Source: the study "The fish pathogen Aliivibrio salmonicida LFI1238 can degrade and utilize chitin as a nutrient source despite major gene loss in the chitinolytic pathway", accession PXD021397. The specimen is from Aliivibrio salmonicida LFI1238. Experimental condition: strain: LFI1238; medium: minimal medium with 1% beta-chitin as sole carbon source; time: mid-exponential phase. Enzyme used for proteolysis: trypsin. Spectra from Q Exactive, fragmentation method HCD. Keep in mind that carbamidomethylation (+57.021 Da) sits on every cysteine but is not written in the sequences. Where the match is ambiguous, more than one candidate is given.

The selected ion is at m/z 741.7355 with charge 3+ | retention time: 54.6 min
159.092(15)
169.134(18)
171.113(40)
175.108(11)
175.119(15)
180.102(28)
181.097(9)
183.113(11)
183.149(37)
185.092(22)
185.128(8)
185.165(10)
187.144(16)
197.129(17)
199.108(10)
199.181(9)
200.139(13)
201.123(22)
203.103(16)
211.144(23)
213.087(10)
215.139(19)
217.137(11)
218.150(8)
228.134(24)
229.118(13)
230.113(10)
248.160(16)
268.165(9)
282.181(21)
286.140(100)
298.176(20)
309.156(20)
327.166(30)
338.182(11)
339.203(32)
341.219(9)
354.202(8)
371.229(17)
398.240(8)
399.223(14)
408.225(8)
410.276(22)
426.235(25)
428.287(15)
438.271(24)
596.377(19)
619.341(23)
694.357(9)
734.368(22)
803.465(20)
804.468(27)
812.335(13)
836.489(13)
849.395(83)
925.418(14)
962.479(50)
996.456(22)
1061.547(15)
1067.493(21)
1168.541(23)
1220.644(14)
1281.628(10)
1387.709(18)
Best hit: GLDLPIAGVPTQVIN(deam)DGNSITK, 90%
PTMs: deamidation on N15 | Molecular formula: C97H163N25O34 | Calculated mass: 2222.1794 Da | Error: +2.4 ppm | Share of listed intensity explained: 49% | Protein: Na(+)-translocating NADH-quinone reductase subunit A (nqrA, B6EIC3) | Protein positions: 7-28
Identified fragments:
286.140	b3
849.395	y8
962.479	y9
171.113	b2
339.203	internal PIAG
327.166	internal PTQ
426.235	internal VPTQ
438.271	internal PIAGV
228.134	internal AGV
619.341	y6
734.368	y7
282.181	internal PIA
298.176	internal VPT
309.156	internal PTQ-H2O
1387.709	y13
371.229	a4
248.160	y2
1061.547	y10
399.223	b4
836.489	b9
694.357	y13^2
341.219	internal QVI